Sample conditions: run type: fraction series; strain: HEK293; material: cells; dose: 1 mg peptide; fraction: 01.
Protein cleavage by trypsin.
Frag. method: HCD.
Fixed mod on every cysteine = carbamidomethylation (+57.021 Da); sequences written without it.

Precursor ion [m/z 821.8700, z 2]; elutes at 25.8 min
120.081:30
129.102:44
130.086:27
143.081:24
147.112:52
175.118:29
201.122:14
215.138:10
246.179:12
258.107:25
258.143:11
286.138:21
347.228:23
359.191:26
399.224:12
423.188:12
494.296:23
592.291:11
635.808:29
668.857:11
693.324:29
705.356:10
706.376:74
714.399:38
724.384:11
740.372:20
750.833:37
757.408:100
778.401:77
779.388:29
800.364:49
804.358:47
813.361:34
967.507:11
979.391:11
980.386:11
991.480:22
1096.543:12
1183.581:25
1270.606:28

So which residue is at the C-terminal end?
K = lysine.

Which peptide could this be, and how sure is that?
[+43.0058]-VDDSSEDKTEFTVK
Posterior probability: 99%

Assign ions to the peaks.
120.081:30 F immonium
129.102:44 y1-H2O
130.086:27 y1-NH3
143.081:24 b1
147.112:52 y1
175.118:29 ?
201.122:14 TV internal
215.138:10 ?
246.179:12 y2
258.107:25 b2
258.143:11 ?
286.138:21 ?
347.228:23 y3
359.191:26 KTE internal
399.224:12 ?
423.188:12 ?
494.296:23 y4
592.291:11 y10 2+
635.808:29 y11 2+
668.857:11 ?
693.324:29 y12 2+
705.356:10 ?
706.376:74 y6-H2O
714.399:38 ?
724.384:11 y6
740.372:20 ?
750.833:37 y13 2+
757.408:100 ?
778.401:77 ?
779.388:29 ?
800.364:49 ?
804.358:47 ?
813.361:34 p-NH3 2+
967.507:11 y8
979.391:11 ?
980.386:11 ?
991.480:22 ?
1096.543:12 y9
1183.581:25 y10
1270.606:28 y11

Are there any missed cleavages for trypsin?
1 left uncut: after K8.